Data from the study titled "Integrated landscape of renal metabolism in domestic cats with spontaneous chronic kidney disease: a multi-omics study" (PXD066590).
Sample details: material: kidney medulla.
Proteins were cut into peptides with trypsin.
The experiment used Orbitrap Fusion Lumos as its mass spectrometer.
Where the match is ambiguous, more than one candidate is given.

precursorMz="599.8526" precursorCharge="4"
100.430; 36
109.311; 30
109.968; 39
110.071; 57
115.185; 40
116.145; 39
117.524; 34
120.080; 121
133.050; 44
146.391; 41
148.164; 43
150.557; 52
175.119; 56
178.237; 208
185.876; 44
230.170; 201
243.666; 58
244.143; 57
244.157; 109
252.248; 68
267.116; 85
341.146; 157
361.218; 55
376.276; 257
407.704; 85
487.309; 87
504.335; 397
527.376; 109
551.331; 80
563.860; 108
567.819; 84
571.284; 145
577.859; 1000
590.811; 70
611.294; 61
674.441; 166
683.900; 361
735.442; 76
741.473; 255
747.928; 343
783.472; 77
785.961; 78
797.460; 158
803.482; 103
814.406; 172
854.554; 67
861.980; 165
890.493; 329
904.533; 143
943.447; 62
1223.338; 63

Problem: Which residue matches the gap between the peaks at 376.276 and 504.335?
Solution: The peaks are 128.059 apart, matching glutamine (Q) with residue mass 128.059.

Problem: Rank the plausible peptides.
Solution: RDAIDLIK(tmt)PDQVEGIQK(tmt) (0.99)

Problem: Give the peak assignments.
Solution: y1 (376.28) | y2 (504.34) | y4 (674.44) | y5 (803.48) | b5 (571.28) | b7 (797.46) | b8 2+ (577.86) | b10 2+ (683.90) | b11 2+ (747.93) | b13 2+ (861.98) | b14 2+ (890.49) | y2-NH3 (487.31) | y2-NH3 2+ (244.16) | a2 (244.14) | PDQ internal (341.15) | intact tag (230.17)

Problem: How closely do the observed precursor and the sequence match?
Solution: Computed m/z 599.8533, giving -1.2 ppm error.

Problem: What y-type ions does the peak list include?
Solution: y1, y2, y4 and y5.

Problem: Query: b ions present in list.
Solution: b5, b7, b8, b10, b11, b13 and b14.

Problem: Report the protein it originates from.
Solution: Ribosome receptor lysine/proline rich domain-containing protein (KTN1, A0ABI7YP03), residues 249 to 265.